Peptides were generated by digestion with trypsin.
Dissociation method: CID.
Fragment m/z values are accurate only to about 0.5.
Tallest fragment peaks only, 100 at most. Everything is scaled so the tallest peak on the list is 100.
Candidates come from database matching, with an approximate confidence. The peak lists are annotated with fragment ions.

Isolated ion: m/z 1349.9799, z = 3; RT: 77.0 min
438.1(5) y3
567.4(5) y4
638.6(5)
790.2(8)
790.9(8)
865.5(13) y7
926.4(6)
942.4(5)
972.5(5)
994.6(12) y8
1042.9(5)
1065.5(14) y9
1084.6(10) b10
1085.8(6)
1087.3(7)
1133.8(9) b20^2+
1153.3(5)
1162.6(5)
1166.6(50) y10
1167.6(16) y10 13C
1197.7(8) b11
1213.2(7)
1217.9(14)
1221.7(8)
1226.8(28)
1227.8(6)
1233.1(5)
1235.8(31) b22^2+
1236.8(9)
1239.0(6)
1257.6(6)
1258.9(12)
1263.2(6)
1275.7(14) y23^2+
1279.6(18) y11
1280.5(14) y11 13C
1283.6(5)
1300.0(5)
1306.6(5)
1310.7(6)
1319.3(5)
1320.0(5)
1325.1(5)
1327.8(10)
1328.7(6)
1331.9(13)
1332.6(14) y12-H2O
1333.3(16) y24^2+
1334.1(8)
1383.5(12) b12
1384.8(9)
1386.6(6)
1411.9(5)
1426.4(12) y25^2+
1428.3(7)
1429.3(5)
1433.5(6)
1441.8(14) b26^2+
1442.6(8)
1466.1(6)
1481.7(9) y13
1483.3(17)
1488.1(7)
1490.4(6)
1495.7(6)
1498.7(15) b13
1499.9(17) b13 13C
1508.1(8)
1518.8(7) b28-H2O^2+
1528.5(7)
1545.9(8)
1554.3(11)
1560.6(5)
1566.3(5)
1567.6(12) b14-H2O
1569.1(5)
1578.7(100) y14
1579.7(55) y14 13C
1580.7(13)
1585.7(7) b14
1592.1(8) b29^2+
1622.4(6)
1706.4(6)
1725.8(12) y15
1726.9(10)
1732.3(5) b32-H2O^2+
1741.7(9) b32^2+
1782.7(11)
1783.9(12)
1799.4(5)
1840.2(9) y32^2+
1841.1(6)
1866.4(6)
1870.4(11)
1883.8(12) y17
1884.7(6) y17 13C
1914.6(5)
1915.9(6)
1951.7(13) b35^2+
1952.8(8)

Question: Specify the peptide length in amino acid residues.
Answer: The peptide is 36 residues long.

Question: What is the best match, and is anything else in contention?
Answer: LGKAPEMEDILWDSLTDSYTGFPMAITAENLAEQYK (0.99)

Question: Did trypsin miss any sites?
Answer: Missed after K3; count 1.